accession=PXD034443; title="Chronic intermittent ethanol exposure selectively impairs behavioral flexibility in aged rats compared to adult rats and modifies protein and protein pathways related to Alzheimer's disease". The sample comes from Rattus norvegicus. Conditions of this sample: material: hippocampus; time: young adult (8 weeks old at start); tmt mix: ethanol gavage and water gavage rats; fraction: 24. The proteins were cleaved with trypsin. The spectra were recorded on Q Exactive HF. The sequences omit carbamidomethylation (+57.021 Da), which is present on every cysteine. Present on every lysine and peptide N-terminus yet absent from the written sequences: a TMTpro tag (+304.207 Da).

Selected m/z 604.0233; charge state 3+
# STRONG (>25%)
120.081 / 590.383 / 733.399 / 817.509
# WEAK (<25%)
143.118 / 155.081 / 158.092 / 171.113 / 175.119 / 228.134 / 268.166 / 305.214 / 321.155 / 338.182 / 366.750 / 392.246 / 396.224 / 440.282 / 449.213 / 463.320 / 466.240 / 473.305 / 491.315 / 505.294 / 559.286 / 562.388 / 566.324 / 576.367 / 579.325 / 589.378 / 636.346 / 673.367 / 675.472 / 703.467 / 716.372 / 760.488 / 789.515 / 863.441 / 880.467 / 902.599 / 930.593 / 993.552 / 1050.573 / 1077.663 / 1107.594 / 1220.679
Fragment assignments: 175.12 y1 +R, 338.18 y2 +Y, 466.24 y3 +Q, 579.33 y4 +I, 636.35 y5 +G, 733.40 y6 +P, 880.47 y7 +F, 993.55 y8 +L, 1050.57 y9 +G, 1107.59 y10 +G, 1220.68 y11 +I, 392.25 b1 +S, 491.32 b2 +V, 590.38 b3 +V, 703.47 b4 +I, 760.49 b5 +G, 817.51 b6 +G, 930.59 b7 +L, 1077.66 b8 +F, 158.09 y1-NH3, 321.16 y2-NH3, 449.21 y3-NH3, 716.37 y6-NH3, 863.44 y7-NH3, 473.31 b2-H2O, 463.32 a2, 562.39 a3, 675.47 a4, 789.52 a6, 902.60 a7, 143.12 int. IG-CO, 155.08 int. PG, 171.11 int. IG, 228.13 int. IGG, 268.17 int. PGI, 396.22 int. PGIQ, 559.29 int. PGIQY, 120.08 immonium F, 305.21 whole tag
Peptide: SVVIGGLFPGIQYR (prob. 99%)
Mods: only the fixed ones
Calculated monoisotopic mass: 1809.0473 Da
Precursor error: +0.4 ppm
From protein: Roundabout guidance receptor 2 (Robo2, A0ABK0LCL0)
Organism: Rattus norvegicus
Order not fixed by the main ion series: none